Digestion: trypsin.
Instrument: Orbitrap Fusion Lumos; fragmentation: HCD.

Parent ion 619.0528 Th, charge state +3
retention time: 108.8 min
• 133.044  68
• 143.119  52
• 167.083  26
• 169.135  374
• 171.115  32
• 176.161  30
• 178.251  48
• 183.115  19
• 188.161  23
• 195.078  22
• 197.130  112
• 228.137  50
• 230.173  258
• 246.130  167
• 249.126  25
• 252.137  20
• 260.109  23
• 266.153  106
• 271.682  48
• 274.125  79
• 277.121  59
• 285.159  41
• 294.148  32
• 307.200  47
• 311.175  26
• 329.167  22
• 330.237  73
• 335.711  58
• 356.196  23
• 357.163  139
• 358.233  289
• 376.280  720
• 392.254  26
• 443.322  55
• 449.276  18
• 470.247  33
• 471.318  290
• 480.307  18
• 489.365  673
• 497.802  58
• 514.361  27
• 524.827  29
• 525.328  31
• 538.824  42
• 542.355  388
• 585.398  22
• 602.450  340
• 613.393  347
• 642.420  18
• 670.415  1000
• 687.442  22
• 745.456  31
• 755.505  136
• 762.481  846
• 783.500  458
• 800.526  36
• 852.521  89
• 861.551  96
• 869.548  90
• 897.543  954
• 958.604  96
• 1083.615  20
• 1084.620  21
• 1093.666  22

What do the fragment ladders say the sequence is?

Precursor: m/z 619.0528; charge: 3+; neutral mass: 1854.137 Da.

y series read C-terminus first; origin at water plus a proton (19.018):
y1 376.280: +357.262 = K(+229.16)
y2 489.365: +113.085 = L/I
y3 602.450: +113.085 = L/I
y4 762.481: +160.031 = C(+57.02)
y5 861.551: +99.070 = V
y6 958.604: +97.053 = P
Last y ion to whole peptide (MH+): 896.54 = residues left unassigned

Stepping through the b ions from the N-terminus, beginning from a proton (1.007):
b1 358.233: +357.226 = Q with the terminal +229.16
b2 471.318: +113.085 = L/I
b3 542.355: +71.037 = A
b4 613.393: +71.038 = A
b5 670.415: +57.022 = G
b6 783.500: +113.085 = L/I
b7 897.543: +114.043 = N
b9 1093.666: +196.123 = a gap that may be P + V (this step gives no order)

Matched to (+229.16)-QIAAGLNPVC(+57.02)LIK(+229.16), 1854.117 Da calc. Note that the steps do not separate L from I.

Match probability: 99%
Peak labels:
376.280 y1 +K(+229.16)
489.365 y2 +I
602.450 y3 +L
762.481 y4 +C(+57.02)
861.551 y5 +V
958.604 y6 +P
358.233 b1 +(+229.16)-Q
471.318 b2 +I
542.355 b3 +A
613.393 b4 +A
670.415 b5 +G
783.500 b6 +L
897.543 b7 +N
1093.666 b9 +PV
745.456 y4-NH3
525.328 b3-NH3
330.237 a1
443.322 a2
514.361 a3
585.398 a4
642.420 a5
755.505 a6
869.548 a7
143.119 int. GL-CO
169.135 int. PV-CO
171.115 int. GL
197.130 int. PV
228.137 int. LN
246.130 int. C(+57.02)L-CO
260.109 int. VC(+57.02)
274.125 int. C(+57.02)L
285.159 int. GLN
311.175 int. NPV
356.196 int. AGLN
357.163 int. PVC(+57.02)
470.247 int. PVC(+57.02)L
133.044 Imm-C(cam)
230.173 whole tag